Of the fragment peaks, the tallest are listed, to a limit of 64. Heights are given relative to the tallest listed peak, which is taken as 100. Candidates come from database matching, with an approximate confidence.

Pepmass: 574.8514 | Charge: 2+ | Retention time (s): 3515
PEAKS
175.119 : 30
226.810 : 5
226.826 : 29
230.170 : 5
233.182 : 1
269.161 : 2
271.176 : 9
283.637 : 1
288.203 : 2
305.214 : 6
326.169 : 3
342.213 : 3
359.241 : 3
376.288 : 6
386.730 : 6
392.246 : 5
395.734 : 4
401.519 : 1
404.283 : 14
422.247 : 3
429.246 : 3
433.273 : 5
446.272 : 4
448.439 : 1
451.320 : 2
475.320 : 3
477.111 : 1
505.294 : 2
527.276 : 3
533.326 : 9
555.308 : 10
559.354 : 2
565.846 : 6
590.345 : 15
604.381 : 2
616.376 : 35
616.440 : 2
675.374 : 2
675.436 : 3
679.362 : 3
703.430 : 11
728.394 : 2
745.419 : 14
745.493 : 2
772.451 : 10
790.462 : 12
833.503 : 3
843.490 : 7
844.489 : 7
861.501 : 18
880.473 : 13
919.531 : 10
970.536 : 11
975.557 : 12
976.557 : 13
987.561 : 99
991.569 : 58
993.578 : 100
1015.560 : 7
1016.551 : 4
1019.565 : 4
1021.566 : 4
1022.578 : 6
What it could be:
1. [TMTpro]-VEGISALR, secure, 99%
Monoisotopic mass: 1147.6886 Da
Precursor mass error: -0.3 ppm
Bonds covered: 7 of 7
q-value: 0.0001
Peak labels: y1 +R (175.12) | y2 +L (288.20) | y3 +A (359.24) | y4 +S (446.27) | y5 +I (559.35) | y6 +G (616.38) | y7 +E (745.42) | b1 +[TMTpro]-V (404.28) | b2 +E (533.33) | b3 +G (590.35) | b4 +I (703.43) | b5 +S (790.46) | b6 +A (861.50) | y2-NH3 (271.18) | y3-NH3 (342.21) | y4-NH3 (429.25) | y7-NH3 (728.39) | b5-H2O (772.45) | b6-H2O (843.49) | a1 (376.29) | a4 (675.44) | a6 (833.50) | parent-H2O²⁺ (565.85) | tag ion (305.21) | b6-H2O M+1 (844.49)

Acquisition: Proteins were proteolysed with trypsin. Recorded on Orbitrap Fusion Lumos.